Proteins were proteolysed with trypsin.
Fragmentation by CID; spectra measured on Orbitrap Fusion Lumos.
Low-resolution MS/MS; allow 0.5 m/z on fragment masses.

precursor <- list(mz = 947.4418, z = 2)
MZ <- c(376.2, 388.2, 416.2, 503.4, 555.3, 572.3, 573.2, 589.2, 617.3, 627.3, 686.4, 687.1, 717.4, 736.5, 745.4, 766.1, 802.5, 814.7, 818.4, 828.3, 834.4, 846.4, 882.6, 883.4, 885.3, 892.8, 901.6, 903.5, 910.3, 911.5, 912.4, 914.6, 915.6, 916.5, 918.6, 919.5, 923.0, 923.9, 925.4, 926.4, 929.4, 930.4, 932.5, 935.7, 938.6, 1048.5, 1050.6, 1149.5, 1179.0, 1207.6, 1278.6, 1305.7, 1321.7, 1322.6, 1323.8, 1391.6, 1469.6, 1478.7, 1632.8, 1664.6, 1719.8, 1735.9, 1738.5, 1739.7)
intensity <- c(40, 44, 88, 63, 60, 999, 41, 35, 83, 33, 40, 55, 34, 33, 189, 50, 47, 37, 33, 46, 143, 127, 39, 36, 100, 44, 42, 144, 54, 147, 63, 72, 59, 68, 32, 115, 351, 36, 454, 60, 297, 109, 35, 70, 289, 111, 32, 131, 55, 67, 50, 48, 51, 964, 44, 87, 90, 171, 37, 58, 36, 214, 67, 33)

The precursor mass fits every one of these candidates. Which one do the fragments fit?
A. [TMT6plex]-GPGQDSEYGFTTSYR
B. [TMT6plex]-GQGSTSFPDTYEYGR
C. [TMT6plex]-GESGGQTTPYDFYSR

[TMT6plex]-GESGGQTTPYDFYSR, listed as C. Matched b and y ions: 4 for A, 4 for B and 16 for C.

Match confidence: 0.99
What each peak is:
388.2,a(2)
416.2,b(2)
503.4,b(3)
555.3,y(4)-NH3
572.3,y(4)
573.2,y(4) iso1
617.3,b(5)
717.4,a(6)
745.4,b(6)
818.4,a(7)
846.4,b(7)
919.5,a(8)
929.4,b(8)-H2O or y(7)-H2O
938.6,precursor-H2O++
1048.5,y(8)
1149.5,y(9)
1207.6,b(10)
1305.7,b(11)-NH3
1322.6,b(11)
1323.8,b(11) iso1
1391.6,y(12)
1469.6,b(12)
1478.7,y(13)
1632.8,b(13)
1719.8,b(14)